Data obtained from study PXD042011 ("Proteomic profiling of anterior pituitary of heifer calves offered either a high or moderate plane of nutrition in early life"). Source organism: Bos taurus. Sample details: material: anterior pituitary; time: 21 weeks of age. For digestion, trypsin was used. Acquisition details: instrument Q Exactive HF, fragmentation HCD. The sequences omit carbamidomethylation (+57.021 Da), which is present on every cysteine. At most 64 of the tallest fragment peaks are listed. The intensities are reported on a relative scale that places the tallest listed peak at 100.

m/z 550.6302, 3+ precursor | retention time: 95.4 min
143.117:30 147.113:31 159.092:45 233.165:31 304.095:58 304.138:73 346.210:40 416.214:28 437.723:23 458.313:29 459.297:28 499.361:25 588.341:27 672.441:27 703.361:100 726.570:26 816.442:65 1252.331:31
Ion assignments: 147.113 -> y1 +K | 346.210 -> y3 +AQ | 459.297 -> y4 +L | 588.341 -> y5 +E | 703.361 -> y6 +D | 816.442 -> y7 +L | 416.214 -> b4
Candidate peptides:
  TSQVVATFLDELAQK (0.99)
Modified residues: none; Calculated mass: 1648.8672 Da; Cleavages seen: 7 of 14; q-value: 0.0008; Species: Bos taurus; Neutral mass: 1648.869 Da; Order not fixed by the main ion series: T1-V4, V5-F8, A13-Q14